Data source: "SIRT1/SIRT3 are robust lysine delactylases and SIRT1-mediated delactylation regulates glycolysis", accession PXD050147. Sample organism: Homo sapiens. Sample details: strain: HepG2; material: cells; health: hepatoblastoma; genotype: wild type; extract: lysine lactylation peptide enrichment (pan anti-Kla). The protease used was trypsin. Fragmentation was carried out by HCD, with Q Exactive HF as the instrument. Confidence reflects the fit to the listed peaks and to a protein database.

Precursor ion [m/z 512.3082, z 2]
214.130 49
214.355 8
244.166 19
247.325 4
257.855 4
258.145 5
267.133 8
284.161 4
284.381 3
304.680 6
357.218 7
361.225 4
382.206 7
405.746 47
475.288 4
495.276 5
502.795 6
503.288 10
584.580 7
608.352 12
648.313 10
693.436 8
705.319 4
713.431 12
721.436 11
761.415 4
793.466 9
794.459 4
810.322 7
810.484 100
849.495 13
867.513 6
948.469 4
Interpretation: GRPPK[Lactyl]LQR
Posterior probability: 0.90
Modified residues: lactylation on K5
Chemical formula: C44H78N16O12
Mass error: +3.3 ppm
Intensity explained: 65%
Source protein: N-acylneuraminate cytidylyltransferase (CMAS, Q8NFW8)
Location: 22-29
Protein's organism: Homo sapiens
Neutral mass: 1022.602 Da
Residues whose order the peaks leave open: G1-R2, P4-K5
Fragment matches:
y5	713.431
y5²⁺	357.218
y6	810.484
y6²⁺	405.746
b2	214.130
b5	608.352
b5²⁺	304.680
b6	721.436
b6²⁺	361.225
b7	849.495
y7-NH3²⁺	475.288